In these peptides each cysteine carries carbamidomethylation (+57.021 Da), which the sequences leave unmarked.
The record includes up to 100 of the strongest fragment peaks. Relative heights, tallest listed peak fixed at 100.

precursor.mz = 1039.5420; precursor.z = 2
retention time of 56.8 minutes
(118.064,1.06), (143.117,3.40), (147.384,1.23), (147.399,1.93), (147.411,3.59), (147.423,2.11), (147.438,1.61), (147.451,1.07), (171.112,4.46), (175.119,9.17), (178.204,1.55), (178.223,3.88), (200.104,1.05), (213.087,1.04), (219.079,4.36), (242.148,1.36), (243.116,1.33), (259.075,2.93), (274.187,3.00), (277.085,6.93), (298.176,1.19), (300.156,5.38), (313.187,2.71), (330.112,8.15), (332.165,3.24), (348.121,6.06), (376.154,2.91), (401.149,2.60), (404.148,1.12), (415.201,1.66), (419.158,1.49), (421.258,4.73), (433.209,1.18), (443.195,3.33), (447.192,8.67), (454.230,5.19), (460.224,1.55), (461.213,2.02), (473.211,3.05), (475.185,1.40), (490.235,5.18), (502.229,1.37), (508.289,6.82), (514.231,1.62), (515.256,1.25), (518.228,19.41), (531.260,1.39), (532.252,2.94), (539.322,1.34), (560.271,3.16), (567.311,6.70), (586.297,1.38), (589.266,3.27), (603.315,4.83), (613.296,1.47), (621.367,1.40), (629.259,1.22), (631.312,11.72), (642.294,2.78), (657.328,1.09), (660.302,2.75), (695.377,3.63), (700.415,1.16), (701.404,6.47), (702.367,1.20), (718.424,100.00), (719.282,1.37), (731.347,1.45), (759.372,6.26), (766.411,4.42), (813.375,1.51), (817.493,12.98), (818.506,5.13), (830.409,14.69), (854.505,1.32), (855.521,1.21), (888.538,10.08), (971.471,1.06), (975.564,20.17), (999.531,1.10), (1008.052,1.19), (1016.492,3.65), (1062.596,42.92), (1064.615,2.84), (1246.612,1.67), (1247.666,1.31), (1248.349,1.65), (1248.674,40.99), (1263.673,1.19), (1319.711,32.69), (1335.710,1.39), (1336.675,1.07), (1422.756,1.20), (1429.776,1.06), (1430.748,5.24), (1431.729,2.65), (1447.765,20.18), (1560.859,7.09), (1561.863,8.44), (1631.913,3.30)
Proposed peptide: AVEM[Oxidation]ALQAWSSAVPLSFVR
How sure: 0.99
Modified residues: oxidation on M4
Monoisotopic mass: 2077.0666 Da
Precursor error: +1.3 ppm
Share of listed intensity explained: 85%
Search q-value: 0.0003
Measured neutral mass: 2077.069 Da
Fragment assignments:
ion	m/z
a2	143.117
b2	171.112
y1	175.119
int QA	200.104
int M[Oxidation]A	219.079
int LQ	242.148
int EM[Oxidation]-H2O	259.075
y2	274.187
int EM[Oxidation]	277.085
int PLS	298.176
b3	300.156
int ALQ	313.187
int EM[Oxidation]A-H2O	330.112
int M[Oxidation]AL	332.165
int EM[Oxidation]A	348.121
int VEM[Oxidation]	376.154
y3	421.258
b4	447.192
b5-CH4SO	454.230
int M[Oxidation]ALQ	460.224
int EM[Oxidation]AL	461.213
int QAWS	473.211
a5	490.235
y4	508.289
b5	518.228
b6-CH4SO	567.311
a6	603.315
b6-H2O	613.296
y5	621.367
b6	631.312
b7-CH4SO	695.377
y6-H2O	700.415
y6-NH3	701.404
y6	718.424
b7	759.372
b8-CH4SO	766.411
b8-NH3	813.375
y7	817.493
y7 M+1	818.506
b8	830.409
y8	888.538
y9	975.564
b9	1016.492
y10	1062.596
y11	1248.674
y12	1319.711
y13-NH3	1430.748
y13-NH3 M+1	1431.729
y13	1447.765
y14	1560.859
y14 M+1	1561.863

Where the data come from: Experimental condition: run type: standard; material: synthetic tryptic peptide pool. Instrument: Orbitrap Fusion ETD; fragmentation: HCD. Material: synthetic peptides.